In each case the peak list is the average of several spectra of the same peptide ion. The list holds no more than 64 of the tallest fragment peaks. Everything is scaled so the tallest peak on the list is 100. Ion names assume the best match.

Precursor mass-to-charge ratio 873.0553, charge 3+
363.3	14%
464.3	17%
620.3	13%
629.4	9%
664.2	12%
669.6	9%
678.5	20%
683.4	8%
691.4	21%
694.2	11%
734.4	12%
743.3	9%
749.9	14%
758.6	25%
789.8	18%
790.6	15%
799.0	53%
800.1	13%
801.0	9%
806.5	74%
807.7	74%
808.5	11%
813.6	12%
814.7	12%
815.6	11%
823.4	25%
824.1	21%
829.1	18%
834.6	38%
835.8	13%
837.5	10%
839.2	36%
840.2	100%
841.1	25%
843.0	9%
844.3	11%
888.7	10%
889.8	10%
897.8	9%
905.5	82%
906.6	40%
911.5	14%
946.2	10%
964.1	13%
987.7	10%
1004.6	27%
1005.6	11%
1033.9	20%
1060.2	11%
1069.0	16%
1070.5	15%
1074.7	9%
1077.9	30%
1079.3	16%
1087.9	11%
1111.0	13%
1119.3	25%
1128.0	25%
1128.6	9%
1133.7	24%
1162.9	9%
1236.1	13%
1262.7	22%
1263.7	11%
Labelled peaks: 363.3 is y3; 464.3 is y4; 678.5 is b12++; 691.4 is y6; 758.6 is b14-H3PO4++; 806.5 is y7; 840.2 is p-H3PO4+++; 905.5 is y8; 964.1 is b17++; 1004.6 is y9; 1005.6 is y9 isotope; 1077.9 is b19++; 1079.3 is b20-H3PO4++; 1128.0 is b20++; 1133.7 is y10; 1236.1 is b22++ or y22-H2O++; 1262.7 is y11; 1263.7 is y11 isotope
Call: KNS[+79.9663]NTVDSSENVEEVVDNLTSEK, probability 0.40; or KNSNT[+79.9663]VDSSENVEEVVDNLTSEK, probability 0.30; or KNSNTVDSS[+79.9663]ENVEEVVDNLTSEK, probability 0.10; or KNSNTVDS[+79.9663]SENVEEVVDNLTSEK, probability 0.05
Localization is not certain.

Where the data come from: Organism: Plasmodium falciparum. Peptides were fragmented with CID. MS2 resolution: low (0.5 m/z tolerance).